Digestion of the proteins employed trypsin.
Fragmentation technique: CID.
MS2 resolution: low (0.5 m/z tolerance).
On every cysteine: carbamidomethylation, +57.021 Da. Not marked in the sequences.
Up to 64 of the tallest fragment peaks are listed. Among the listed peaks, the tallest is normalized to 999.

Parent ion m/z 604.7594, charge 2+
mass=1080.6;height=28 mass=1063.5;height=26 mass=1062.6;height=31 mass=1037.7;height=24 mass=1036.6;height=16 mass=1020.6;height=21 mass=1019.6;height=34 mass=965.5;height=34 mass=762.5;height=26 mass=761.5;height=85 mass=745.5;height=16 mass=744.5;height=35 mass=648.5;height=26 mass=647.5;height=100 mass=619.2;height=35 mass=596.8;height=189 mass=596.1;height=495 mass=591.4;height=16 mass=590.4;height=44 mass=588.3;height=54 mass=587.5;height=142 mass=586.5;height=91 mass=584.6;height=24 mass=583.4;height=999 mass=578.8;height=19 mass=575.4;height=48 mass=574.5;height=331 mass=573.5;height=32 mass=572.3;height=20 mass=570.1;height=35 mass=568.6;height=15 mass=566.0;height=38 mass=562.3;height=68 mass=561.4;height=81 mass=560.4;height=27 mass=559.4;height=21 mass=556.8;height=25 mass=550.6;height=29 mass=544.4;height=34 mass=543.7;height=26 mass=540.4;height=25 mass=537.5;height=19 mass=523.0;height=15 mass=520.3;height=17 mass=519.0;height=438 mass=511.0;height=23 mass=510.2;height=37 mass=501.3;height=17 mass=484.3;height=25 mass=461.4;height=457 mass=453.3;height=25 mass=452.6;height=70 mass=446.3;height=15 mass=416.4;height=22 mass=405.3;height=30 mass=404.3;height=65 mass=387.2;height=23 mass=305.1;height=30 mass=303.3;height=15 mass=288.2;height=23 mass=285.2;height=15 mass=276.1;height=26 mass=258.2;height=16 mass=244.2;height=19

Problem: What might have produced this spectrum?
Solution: (+43.01)-EDCNGWTRK [high, 90%]

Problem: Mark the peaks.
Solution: b2 at 288.2 | y2 at 303.3 | y3-NH3 at 387.2 | y3 at 404.3 | y7(2+) at 461.4 | y8(2+) at 519.0 | y4-H2O at 572.3 | y4-NH3 at 573.5 | y4 at 590.4 | y4 13C at 591.4 | parent-H2O(2+) at 596.1 | b5 at 619.2 | y5 at 647.5 | y5 13C at 648.5 | y6-NH3 at 744.5 | y6-NH3 13C at 745.5 | y6 at 761.5 | y6 13C at 762.5 | y8-NH3 at 1019.6 | y8-NH3 13C at 1020.6 | b8 at 1062.6 | b8 13C at 1063.5

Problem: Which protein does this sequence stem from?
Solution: Uncharacterized protein YdjO (ydjO, O34759), residues 25 to 33.

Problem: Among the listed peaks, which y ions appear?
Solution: y2, y3, y4, y5, y6, y7 and y8.